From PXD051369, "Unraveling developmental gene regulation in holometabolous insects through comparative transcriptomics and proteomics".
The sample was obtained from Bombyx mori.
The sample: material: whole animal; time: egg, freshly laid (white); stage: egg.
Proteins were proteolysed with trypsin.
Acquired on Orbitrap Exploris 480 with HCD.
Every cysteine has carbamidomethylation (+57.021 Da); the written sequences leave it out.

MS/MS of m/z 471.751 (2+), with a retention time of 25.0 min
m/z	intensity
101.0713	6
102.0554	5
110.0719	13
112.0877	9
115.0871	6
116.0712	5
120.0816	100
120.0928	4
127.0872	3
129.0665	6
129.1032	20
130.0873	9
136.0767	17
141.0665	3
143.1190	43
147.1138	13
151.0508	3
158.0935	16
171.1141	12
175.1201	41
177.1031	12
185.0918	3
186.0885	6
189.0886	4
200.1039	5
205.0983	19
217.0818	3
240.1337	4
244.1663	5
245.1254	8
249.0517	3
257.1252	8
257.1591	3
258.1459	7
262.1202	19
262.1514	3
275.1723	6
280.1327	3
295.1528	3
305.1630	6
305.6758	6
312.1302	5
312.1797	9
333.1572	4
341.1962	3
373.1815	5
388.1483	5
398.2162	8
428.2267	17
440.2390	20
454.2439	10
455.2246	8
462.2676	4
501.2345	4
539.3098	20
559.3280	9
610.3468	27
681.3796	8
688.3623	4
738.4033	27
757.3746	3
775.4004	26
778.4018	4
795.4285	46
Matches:
  FGGAAVQHR	99%
Elemental formula: C41H63N15O11
Calculated mass: 941.4831 Da
Intensity explained: 68%
Backbone bonds with an ion: 8 of 8
Protein match: Gelsolin-like domain-containing protein (A0A8R2HNI6)
Position in protein: 129-137
Protein's organism: Bombyx mori
Neutral mass: 941.487 Da
Explained peaks:
101.0713	6	imm Q
102.0554	5	n/a
110.0719	13	imm H
112.0877	9	imm R-NH3
115.0871	6	n/a
116.0712	5	n/a
120.0816	100	imm F
120.0928	4	n/a
127.0872	3	n/a
129.0665	6	int(GA)
129.1032	20	n/a
130.0873	9	n/a
136.0767	17	n/a
141.0665	3	n/a
143.1190	43	int(AV-CO)
147.1138	13	n/a
151.0508	3	n/a
158.0935	16	y_1-NH3
171.1141	12	int(AV)
175.1201	41	y_1
177.1031	12	a_2
185.0918	3	n/a
186.0885	6	int(GGA)
189.0886	4	n/a
200.1039	5	int(GAA)
205.0983	19	b_2
217.0818	3	n/a
240.1337	4	n/a
244.1663	5	n/a
245.1254	8	n/a
249.0517	3	n/a
257.1252	8	int(GGAA)
257.1591	3	n/a
258.1459	7	n/a
262.1202	19	b_3
262.1514	3	n/a
275.1723	6	n/a
280.1327	3	n/a
295.1528	3	y_2-NH3
305.1630	6	a_4
305.6758	6	y_5 2+
312.1302	5	n/a
312.1797	9	y_2
333.1572	4	b_4
341.1962	3	y_6 2+
373.1815	5	n/a
388.1483	5	n/a
398.2162	8	y_8 2+
428.2267	17	n/a
440.2390	20	y_3
454.2439	10	n/a
455.2246	8	n/a
462.2676	4	n/a
501.2345	4	n/a
539.3098	20	y_4
559.3280	9	n/a
610.3468	27	y_5
681.3796	8	y_6
688.3623	4	n/a
738.4033	27	y_7
757.3746	3	n/a
775.4004	26	n/a
778.4018	4	y_8-NH3
795.4285	46	y_8